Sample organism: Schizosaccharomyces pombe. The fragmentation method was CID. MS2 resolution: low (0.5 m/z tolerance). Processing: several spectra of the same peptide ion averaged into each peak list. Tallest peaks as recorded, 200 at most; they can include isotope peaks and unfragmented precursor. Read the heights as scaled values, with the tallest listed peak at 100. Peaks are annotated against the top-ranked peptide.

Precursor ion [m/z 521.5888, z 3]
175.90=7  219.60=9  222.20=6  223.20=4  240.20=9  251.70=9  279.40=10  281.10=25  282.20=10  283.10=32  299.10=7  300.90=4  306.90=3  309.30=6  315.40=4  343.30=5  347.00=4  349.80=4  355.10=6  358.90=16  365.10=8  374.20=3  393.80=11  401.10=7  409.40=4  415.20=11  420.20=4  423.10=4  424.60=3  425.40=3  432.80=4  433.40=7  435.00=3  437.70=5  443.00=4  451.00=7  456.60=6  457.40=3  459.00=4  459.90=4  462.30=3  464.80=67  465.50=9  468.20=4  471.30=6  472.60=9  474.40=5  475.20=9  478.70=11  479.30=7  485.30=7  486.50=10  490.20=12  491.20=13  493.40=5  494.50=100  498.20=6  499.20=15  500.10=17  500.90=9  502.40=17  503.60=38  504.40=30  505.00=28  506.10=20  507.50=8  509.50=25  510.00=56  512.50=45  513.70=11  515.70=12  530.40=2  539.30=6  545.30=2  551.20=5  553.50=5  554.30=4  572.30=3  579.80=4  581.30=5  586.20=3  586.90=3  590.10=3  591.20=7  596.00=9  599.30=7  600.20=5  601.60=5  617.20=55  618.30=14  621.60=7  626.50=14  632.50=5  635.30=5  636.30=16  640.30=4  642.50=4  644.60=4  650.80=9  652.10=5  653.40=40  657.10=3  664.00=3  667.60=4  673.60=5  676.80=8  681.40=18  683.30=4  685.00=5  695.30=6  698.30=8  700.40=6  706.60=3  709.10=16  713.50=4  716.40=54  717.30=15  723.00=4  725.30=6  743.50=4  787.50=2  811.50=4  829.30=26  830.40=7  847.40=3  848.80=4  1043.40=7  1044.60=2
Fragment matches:
365.10,y3
502.40,y4
617.20,y5
716.40,y6
829.30,y7
464.80,y8^2
596.00,y10^2
653.40,y11^2
478.70,y12^3
847.40,b7
709.10,b12^2
240.20,b2-H2O
626.50,b11-H2O^2
251.70,y4^2 or b4-H2O^2
358.90,y6^2 or b6-H2O^2
415.20,y7^2 or b7-H2O^2
515.70,parent-H2O^3
618.30,y5 13C
717.30,y6 13C
830.40,y7 13C
Candidates:
#1 EKDFDVLVDHAM(ox)K [near certain]
Modified residues: oxidation on M12 | Elemental formula: C68H107N17O23S | Share of listed intensity explained: 30% | Backbone bonds with an ion: 10 of 12 | Source protein: Alcohol dehydrogenase 4 (adh4, Q09669) | Residues: 386-398 | Taxon: Schizosaccharomyces pombe